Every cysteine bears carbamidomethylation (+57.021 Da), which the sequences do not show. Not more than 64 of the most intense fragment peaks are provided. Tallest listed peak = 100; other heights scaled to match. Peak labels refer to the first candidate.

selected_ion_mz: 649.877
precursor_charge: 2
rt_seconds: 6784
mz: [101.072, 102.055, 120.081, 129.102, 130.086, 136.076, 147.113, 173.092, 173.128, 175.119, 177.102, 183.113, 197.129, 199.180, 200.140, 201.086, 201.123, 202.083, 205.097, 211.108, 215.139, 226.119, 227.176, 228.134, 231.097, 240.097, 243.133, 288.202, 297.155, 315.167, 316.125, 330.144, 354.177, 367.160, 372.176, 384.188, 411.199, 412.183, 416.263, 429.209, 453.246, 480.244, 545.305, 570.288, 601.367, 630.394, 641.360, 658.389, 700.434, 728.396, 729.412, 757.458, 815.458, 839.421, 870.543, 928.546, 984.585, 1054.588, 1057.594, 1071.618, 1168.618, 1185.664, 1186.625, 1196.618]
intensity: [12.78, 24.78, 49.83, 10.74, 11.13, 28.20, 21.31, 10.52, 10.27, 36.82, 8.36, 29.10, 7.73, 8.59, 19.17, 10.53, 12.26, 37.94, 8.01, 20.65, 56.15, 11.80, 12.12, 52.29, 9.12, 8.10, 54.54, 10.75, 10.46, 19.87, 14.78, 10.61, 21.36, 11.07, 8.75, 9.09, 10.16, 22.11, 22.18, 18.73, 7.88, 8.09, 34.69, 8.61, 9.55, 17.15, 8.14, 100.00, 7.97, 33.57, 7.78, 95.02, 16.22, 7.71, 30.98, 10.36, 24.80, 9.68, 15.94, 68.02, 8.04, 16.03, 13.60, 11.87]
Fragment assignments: 101.072 = imm Q | 102.055 = imm E | 175.119 = y1 | 200.140 = a2 | 202.083 = internal NS | 211.108 = b2-NH3 | 215.139 = internal LE-CO | 228.134 = b2 | 243.133 = internal LE | 288.202 = y2 | 297.155 = b3-H2O | 315.167 = b3 | 316.125 = internal NSN | 411.199 = b4-H2O | 412.183 = b4-NH3 | 416.263 = y3 | 429.209 = b4 | 545.305 = y4 | 641.360 = b6 | 658.389 = y5 | 757.458 = y6 | 870.543 = y7 | 984.585 = y8 | 1054.588 = y9-NH3 | 1071.618 = y9 | 1185.664 = y10
Suggested sequence: INSNLVLEQLR [near certain]
Modified residues: none
From protein: Myosin-11 (nmy-1, Q20641)
Location: 689-699
Species: Caenorhabditis elegans

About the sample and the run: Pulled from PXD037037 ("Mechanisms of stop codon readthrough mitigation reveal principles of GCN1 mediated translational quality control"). Organisms in this study: Caenorhabditis elegans and Homo sapiens. Digestion protease: trypsin. Tandem mass spectra were obtained on Q Exactive HF by means of HCD fragmentation.